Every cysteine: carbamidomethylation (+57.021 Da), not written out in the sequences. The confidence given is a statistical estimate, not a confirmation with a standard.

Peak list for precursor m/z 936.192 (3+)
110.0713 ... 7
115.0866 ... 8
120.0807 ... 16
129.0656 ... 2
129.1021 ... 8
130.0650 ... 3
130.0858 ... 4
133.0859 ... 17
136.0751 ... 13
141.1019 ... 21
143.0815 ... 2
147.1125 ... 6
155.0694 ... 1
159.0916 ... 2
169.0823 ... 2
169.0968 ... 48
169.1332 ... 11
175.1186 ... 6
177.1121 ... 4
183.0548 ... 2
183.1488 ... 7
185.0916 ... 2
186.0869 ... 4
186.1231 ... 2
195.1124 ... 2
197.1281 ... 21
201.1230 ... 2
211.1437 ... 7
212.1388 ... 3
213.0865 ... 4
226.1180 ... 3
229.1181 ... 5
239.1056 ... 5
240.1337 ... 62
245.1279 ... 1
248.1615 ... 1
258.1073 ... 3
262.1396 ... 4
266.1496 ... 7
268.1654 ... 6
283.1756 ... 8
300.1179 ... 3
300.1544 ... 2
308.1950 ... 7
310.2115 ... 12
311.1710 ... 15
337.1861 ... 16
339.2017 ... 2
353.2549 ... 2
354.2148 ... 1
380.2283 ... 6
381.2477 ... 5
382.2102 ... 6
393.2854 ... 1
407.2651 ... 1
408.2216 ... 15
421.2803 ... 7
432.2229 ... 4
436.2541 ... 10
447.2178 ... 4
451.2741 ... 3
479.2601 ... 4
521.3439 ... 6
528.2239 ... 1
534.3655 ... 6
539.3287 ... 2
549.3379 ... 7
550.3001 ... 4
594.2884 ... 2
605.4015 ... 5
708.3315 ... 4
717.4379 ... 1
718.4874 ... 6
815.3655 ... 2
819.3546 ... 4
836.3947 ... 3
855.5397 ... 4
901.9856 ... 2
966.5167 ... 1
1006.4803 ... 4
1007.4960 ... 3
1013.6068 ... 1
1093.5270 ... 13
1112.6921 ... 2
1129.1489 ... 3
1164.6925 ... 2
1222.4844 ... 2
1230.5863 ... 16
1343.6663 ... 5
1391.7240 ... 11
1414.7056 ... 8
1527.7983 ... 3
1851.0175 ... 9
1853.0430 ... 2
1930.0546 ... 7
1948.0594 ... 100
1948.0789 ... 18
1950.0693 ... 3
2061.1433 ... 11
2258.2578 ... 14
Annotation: y1 at 147.1125; y2 at 262.1396; y4 at 447.2178; y5 at 594.2884; y6 at 708.3315; y7 at 836.3947; y10 at 1093.5270; y11 at 1230.5863; y12 at 1343.6663; y13 at 1414.7056; y14 at 1527.7983; y17 at 1851.0175; y18 at 1948.0594; y19 at 2061.1433; y21²⁺ at 1129.1489; b2 at 143.0815; b3 at 240.1337; b4 at 311.1710; b5 at 408.2216; b6 at 479.2601; b7 at 550.3001; y1-H2O at 129.1021; y1-NH3 at 130.0858; y7-NH3 at 819.3546; y18-H2O at 1930.0546; a2 at 115.0866; a3 at 212.1388; a4 at 283.1756; a5 at 380.2283; AP-CO internal at 141.1019; AP internal at 169.0968; PV-CO internal at 169.1332; LP-CO internal at 183.1488; GQ internal at 186.0869; PP internal at 195.1124; PV internal at 197.1281; LP internal at 211.1437; PAP internal at 266.1496; APV internal at 268.1654; LPP internal at 308.1950; PVL internal at 310.2115; APAP internal at 337.1861; AAPV internal at 339.2017; APVL internal at 381.2477; PVLP internal at 407.2651; LPPL internal at 421.2803; PAAPV internal at 436.2541; PPLLL internal at 534.3655; PAAPVL internal at 549.3379; PPLLLA internal at 605.4015; imm(H) at 110.0713; imm(F) at 120.0807
Interpretation: AAPAPAAPVLPPLLLALHSAVQNFGQDK
Posterior probability: 0.99
Alternative assignments: n/a
Mods: none
Intensity explained: 75%
Bonds covered: 20 of 27
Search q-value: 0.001
Source protein: Protein MON2 homolog (LOC118280684, A0A9R0DYX7)
Residues the ladder does not order: P8-V9, P12-L14, S19-V21, G25-Q26

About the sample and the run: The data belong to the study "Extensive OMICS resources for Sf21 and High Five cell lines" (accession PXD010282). The study's record names Spodoptera frugiperda and Trichoplusia ni. Sample conditions: strain: Sf21; material: cells; extract: tryptic peptides, high pH reversed-phase prefractionated; method: MaxQuant Andromeda peak list, HCD FTMS. The sample was digested using trypsin. Charge deconvolution was applied to those fragments whose charge was readable.